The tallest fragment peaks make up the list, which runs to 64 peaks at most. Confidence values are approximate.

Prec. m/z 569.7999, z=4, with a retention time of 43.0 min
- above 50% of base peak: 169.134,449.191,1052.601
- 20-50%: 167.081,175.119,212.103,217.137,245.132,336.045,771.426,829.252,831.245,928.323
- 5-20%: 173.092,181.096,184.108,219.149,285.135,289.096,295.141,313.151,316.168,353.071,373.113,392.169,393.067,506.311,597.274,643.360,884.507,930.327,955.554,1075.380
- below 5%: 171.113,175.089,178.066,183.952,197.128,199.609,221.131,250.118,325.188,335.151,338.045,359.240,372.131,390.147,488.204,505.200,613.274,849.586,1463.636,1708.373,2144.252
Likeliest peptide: LMATPNPTNFHPALGAHFIAR (confidence 0.99)
Modified residues: none
Matched intensity: 34%
Backbone bonds with an ion: 10 of 20
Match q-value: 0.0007
Neutral mass: 2275.170 Da
Residues whose order the peaks leave open: L1-M2, T4-H11, G15-A16, I19-A20
Annotated peaks:
* 175.119 = y1
* 217.137 = a2
* 245.132 = b2
* 295.141 = internal TPN-H2O
* 313.151 = internal TPN
* 316.168 = b3
* 359.240 = y3
* 506.311 = y4
* 597.274 = internal PTNFH
* 643.360 = y5
* 771.426 = y7
* 884.507 = y8
* 955.554 = y9
* 1052.601 = y10

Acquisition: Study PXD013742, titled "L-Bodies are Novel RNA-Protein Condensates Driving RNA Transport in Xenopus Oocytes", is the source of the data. The sample analysed here came from Xenopus laevis. The sample: material: oocyte lysate, cross-linked, size-exclusion void-volume fractions; time: stage II oocyte. The enzyme used for digestion was trypsin. The instrument in this experiment was Q Exactive.